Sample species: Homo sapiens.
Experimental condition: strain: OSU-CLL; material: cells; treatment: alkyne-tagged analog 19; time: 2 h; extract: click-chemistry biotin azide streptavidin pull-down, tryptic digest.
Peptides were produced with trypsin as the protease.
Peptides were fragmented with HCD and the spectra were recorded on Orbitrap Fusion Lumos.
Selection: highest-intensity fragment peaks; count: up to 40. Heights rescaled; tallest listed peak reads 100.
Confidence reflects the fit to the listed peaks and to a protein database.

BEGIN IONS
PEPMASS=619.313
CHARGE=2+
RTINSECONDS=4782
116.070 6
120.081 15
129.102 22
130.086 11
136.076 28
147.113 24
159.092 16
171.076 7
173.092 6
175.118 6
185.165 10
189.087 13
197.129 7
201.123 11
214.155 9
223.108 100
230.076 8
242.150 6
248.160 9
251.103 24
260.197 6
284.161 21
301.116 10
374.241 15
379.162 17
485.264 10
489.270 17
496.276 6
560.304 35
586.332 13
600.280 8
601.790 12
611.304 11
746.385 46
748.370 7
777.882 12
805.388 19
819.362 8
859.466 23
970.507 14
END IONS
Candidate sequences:
- SYQLWADNLK (99%)
PTMs: none | Molecular formula: C57H84N14O17 | Calculated mass: 1236.6139 Da | Intensity explained: 68% | Backbone bonds with an ion: 8 of 9 | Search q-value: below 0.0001 | Organism: Homo sapiens | Observed mass: 1236.611 Da
Peaks accounted for:
a2: 223.108
y6: 746.385
y5: 560.304
imm Y: 136.076
b2: 251.103
y1: 147.113
y7: 859.466
y1-H2O: 129.102
b3: 379.162
y4: 489.270
imm W: 159.092
y3: 374.241
y8-NH3: 970.507
y1-NH3: 130.086
internal ADN: 301.116
y8-H2O++: 485.264
internal QL-CO: 214.155
internal DN: 230.076
internal QL: 242.150
y2: 260.197